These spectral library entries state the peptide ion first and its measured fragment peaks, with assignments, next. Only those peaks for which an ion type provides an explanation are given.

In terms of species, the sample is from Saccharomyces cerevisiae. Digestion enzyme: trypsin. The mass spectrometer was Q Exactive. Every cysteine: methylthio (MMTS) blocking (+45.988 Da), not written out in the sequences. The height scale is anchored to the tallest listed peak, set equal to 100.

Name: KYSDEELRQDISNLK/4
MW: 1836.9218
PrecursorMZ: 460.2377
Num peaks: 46
129.102 100 y1-H2O
130.086 22 y1-NH3
136.075 35 Imm-Y
147.112 40 y1
173.128 3 int IS-CO
183.113 3 int IS-H2O
185.055 3 int SD-H2O
200.138 15 int NL-CO
201.123 12 int IS
202.082 43 int SN
203.066 2 int SD
228.134 3 int NL
241.081 3 int EE-H2O
245.076 3 int DE
259.092 2 int EE
260.196 28 y2
274.154 8 b2-H2O
275.138 7 b2-NH3
292.164 19 b2
315.166 9 int ISN
357.213 9 y3-NH3
361.191 3 b3-H2O
374.240 15 y3
379.199 8 b3
400.192 11 int RQD
444.248 7 y4-NH3
476.212 4 b4-H2O
477.205 3 b4-NH3
487.273 13 y8^2
494.223 49 b4
511.255 3 b8^2
513.277 28 int LRQD
535.309 3 y9-NH3^2
543.815 29 y9^2
574.358 9 y5
599.339 7 y10-H2O^2
599.832 3 y10-NH3^2
605.262 7 b5-H2O
608.341 16 y10^2
623.266 18 b5
623.787 7 b10-H2O^2
624.281 19 b10-NH3^2
632.793 46 b10^2
672.865 3 y11^2
689.386 3 y6
752.313 9 b6
ID confidence: very strong